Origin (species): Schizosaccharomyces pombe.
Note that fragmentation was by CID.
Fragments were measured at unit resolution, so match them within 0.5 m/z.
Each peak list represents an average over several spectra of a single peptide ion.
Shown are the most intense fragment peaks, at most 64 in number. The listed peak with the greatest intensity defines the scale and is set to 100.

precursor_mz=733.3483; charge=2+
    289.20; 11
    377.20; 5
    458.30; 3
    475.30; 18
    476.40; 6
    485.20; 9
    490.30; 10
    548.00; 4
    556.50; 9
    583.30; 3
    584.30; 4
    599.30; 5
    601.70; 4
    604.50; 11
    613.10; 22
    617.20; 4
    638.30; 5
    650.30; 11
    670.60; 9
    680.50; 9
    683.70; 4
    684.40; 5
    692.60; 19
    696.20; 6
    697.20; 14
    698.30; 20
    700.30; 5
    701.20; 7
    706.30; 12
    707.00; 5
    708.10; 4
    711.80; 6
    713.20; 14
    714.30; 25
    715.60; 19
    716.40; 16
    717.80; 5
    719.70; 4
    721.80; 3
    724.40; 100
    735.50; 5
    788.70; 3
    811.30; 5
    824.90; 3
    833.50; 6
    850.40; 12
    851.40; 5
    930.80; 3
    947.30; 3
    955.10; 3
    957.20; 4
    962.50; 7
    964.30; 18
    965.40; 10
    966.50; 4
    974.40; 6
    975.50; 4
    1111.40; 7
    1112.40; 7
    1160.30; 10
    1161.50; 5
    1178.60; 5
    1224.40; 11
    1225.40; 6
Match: QILM[+15.9949]NDPYWNR (99%)
Formula: C65H96N18O19S; Monoisotopic mass: 1464.6820 Da; Share of listed intensity explained: 47%; From protein: Serine O-succinyltransferase (cys2, Q10341); Location: 263-273
Fragment assignments: 289.20 y2, 458.30 y3-NH3, 475.30 y3, 476.40 y3 isotope, 485.20 b4-NH3, 556.50 y8++, 599.30 b5-NH3, 613.10 y9++, 638.30 y4, 714.30 b6-NH3, 724.40 precursor-H2O++, 735.50 y5, 811.30 b7-NH3, 850.40 y6, 851.40 y6 isotope, 964.30 y7, 965.40 y7 isotope, 974.40 b8-NH3, 975.50 b8-NH3 isotope, 1111.40 y8